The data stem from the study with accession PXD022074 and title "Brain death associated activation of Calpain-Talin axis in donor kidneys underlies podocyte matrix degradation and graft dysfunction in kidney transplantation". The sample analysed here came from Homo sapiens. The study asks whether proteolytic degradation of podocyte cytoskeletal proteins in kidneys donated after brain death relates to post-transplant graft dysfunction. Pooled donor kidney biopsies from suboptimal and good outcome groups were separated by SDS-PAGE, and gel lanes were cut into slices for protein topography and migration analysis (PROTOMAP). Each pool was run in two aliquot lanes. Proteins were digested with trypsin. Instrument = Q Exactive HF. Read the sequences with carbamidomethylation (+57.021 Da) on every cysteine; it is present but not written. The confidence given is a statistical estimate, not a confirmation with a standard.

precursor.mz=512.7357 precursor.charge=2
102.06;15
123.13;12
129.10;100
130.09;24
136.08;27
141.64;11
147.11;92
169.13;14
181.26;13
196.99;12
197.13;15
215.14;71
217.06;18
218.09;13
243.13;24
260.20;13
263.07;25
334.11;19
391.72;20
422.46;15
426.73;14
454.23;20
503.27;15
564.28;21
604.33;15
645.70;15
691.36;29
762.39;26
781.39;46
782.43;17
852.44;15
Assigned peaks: 129.10 = y(1)-18 | 147.11 = y(1) | 691.36 = y(7) | 762.39 = y(8) | 263.07 = b(2) | 130.09 = y(1)-17 | 334.11 = b(3) | 604.33 = y(6) | 260.20 = y(2)
Proposed sequence: M[Oxidation]DASTGDAIK, probability 0.99
Mods: oxidation on M1
Calculated monoisotopic mass: 1023.4543 Da
Precursor mass error: +2.5 ppm
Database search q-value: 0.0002
From protein: Fermitin family homolog 2 (FERMT2, Q96AC1)
Organism: Homo sapiens
Order not fixed by the main ion series: M1-D2, T5-A8